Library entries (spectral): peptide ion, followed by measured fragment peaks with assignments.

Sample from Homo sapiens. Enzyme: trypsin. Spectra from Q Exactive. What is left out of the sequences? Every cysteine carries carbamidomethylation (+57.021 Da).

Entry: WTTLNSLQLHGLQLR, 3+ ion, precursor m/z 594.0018
110.072;0.17 <immonium H>
120.081;0.19
129.102;0.11
130.065;0.20
130.086;0.08
132.081;0.11
136.076;1.00
147.113;0.16
159.092;0.38 <immonium W>
163.087;0.10
170.060;0.10
175.119;0.12 <y1>
191.081;0.22
217.133;0.08
232.140;0.17
249.160;0.97
251.150;0.10
277.154;0.16
288.203;0.15 <y2>
304.165;0.24
344.126;0.08
355.070;0.25
356.071;0.35
391.234;0.73
459.155;0.16
506.261;0.11
582.846;0.09 <y10(2+)>
586.367;0.21 <y5>
599.253;0.08
629.326;0.31
639.868;0.11 <y11(2+)>
670.289;0.16
723.428;0.25 <y6>
724.355;0.17
746.931;0.08 <y13(2+)>
769.358;0.19
836.517;0.15 <y7>
910.430;0.74
964.568;0.17 <y8>
1073.494;0.21
Reliability: confident

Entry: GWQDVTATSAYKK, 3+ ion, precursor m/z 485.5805
101.071;0.23 <immonium Q>
120.081;0.11
129.102;0.48 <y1-18>
130.065;0.10
130.086;0.09 <y1-17>
132.081;0.77
136.076;0.20 <immonium Y>
145.097;0.09 <TA-28 internal>
147.113;0.18 <y1>
159.092;0.11 <immonium W>
170.060;0.09
173.092;0.10 <TA internal>
175.119;0.09
187.087;0.53
187.108;0.27 <DV-28 internal>
199.087;0.12
215.102;0.08 <DV internal>
216.113;1.00 <a2>
226.080;0.11
244.089;0.08
244.111;0.50 <b2>
275.207;0.15 <y2>
292.165;0.13 <YK internal>
298.140;0.10
326.133;0.08
343.161;0.12 <QDV internal>
409.171;0.13
427.182;0.15
435.239;0.11 <y8(2+)>
438.271;0.12 <y3>
509.310;0.10 <y4>
582.289;0.09
588.799;0.08
596.341;0.25 <y5>
597.312;0.32 <y11-18(2+)>
697.388;0.34 <y6>
727.425;0.08
768.425;0.31 <y7>
869.472;0.38 <y8>
968.538;0.11 <y9>
Reliability: confident

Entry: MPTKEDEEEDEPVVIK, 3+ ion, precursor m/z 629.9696
102.055;0.37 <immonium E>
104.053;1.00 <immonium M>
110.072;0.30
119.082;0.08
129.102;0.68 <y1-18>
130.086;0.17 <y1-17>
136.076;0.16
141.102;0.15
147.113;0.45 <y1>
175.119;0.22
178.053;0.13
187.144;0.17
197.129;0.18
210.026;0.47
213.087;0.16
215.139;0.08
245.077;0.15
260.197;0.38 <y2>
278.197;0.17 <y5(2+)>
296.196;0.20 <PVV internal>
359.265;0.19 <y3>
367.172;0.14
515.278;0.54
537.214;0.07
555.387;0.51 <y5>
571.271;0.14 <PTKED internal>
579.777;0.09
593.790;0.14 <y10(2+)>
594.295;0.15 <y10(2+)+i>
651.342;0.14
779.399;0.23
799.459;0.30 <y7>
829.351;0.08
842.460;0.08
869.930;0.07 <y15-18(2+)>
878.925;0.28 <y15(2+)>
892.491;0.28
928.487;0.14
1029.538;0.18
1044.516;0.20
Reliability: confident

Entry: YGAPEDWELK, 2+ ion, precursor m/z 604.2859
101.072;0.11
110.072;0.17
120.081;0.26
129.102;0.29 <y1-18>
130.087;0.15 <y1-17>
134.993;0.11
136.076;0.84 <immonium Y>
147.113;0.25 <y1>
169.134;0.16
173.129;0.51
175.119;0.15
183.113;0.10
187.144;0.12
193.098;0.15 <a2>
197.128;0.12
199.181;0.34
201.124;0.61
215.139;0.13
221.092;1.00 <b2>
226.119;0.17 <GAP internal>
227.103;0.10 <PE internal>
227.176;0.16
229.118;0.52
260.197;0.20 <y2>
292.129;0.17 <b3>
339.203;0.25
342.128;0.18 <PED internal>
458.725;0.64 <y7(2+)>
532.262;0.41
645.342;0.10
651.334;0.10
657.251;0.13 <PEDWE internal>
690.342;0.11 <y5>
819.387;0.14 <y6>
881.425;0.23
916.437;0.54 <y7>
975.466;0.22
980.479;0.40
981.461;0.12
1044.484;0.12
Reliability: confident

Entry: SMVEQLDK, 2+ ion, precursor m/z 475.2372
101.071;0.28 <immonium Q>
104.053;0.11 <immonium M>
110.072;0.07
120.081;0.46
129.102;0.23 <y1-18>
130.086;0.10 <y1-17>
143.082;1.00
147.113;0.16 <y1>
173.129;0.15
175.119;0.26
187.144;0.08
191.085;0.82 <a2>
201.123;0.18
203.122;0.09
212.103;0.07
216.098;0.10
219.080;0.35 <b2>
233.165;0.23
240.098;0.12
262.140;0.12 <y2>
357.177;0.24 <VEQ internal>
365.690;0.16
375.225;0.15 <y3>
377.195;0.11
416.260;0.07
466.234;0.14 <precursor-18(2+)>
503.287;0.14 <y4>
506.243;0.12
507.241;0.13
614.313;0.07 <y5-18>
617.300;0.08
619.322;0.14
620.325;0.26
632.325;0.28 <y5>
688.337;0.26 <b6>
692.372;0.14
731.393;0.66 <y6>
748.386;0.20
749.377;0.08
835.416;0.46
Reliability: confident